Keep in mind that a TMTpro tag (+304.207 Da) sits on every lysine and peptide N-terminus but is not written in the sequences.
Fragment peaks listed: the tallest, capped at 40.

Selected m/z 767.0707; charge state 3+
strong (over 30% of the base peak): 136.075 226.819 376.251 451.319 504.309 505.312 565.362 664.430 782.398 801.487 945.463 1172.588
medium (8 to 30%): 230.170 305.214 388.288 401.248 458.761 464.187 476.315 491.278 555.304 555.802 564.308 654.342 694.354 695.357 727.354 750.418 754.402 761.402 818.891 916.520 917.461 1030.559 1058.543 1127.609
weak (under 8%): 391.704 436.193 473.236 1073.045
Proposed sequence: GEYQYLNPNDHVNK (prob. 99%)
PTMs: only the fixed ones | Mass error: +0.6 ppm | Matched intensity: 60% | Bond coverage: 12 of 13 | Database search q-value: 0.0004 | Precursor neutral mass: 2298.190 Da
Fragment annotation:
mz,ion
451.319,y1+
565.362,y2+
664.430,y3+
801.487,y4+
401.248,y4++
916.520,y5+
458.761,y5++
1030.559,y6+
1127.609,y7+
564.308,y7++
491.278,b2+
654.342,b3+
782.398,b4+
945.463,b5+
1058.543,b6+
1172.588,b7+
555.304,y7-H2O++
555.802,y7-NH3++
754.402,a4+
917.461,a5+
464.187,internal-PNDH
136.075,imm Y
305.214,tag ion

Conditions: Protein digestion was performed with trypsin. Measured on Orbitrap Fusion Lumos.